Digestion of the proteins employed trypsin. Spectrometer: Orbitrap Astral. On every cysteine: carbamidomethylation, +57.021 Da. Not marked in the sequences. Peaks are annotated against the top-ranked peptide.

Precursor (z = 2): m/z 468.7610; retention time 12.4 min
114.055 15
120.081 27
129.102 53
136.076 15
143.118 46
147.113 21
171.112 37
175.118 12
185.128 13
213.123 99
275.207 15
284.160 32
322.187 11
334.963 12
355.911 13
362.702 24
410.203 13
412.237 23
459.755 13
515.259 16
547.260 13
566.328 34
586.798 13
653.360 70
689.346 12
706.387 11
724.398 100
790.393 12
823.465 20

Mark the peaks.
147.113: y1 +K
275.207: y2 +K
566.328: y5 +GAY
653.360: y6 +S
724.398: y7 +A
362.702: y7++
823.465: y8 +V
412.237: y8++
114.055: b1 +(ac)-A
213.123: b2 +V
284.160: b3 +A
129.102: y1-H2O
706.387: y7-H2O
410.203: b5-H2O
185.128: a2
459.755: precursor-H2O++
143.118: internal VA-CO
171.112: internal VA
136.076: imm(Y)

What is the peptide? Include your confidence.
(ac)-AVASGAYKK
Confidence in the match: confident

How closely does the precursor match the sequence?
Theoretical m/z 468.7611; mass error -0.2 ppm.

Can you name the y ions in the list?
y1, y2, y5, y6, y7 and y8.

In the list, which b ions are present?
b1, b2 and b3.

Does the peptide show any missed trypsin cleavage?
1 (after K8).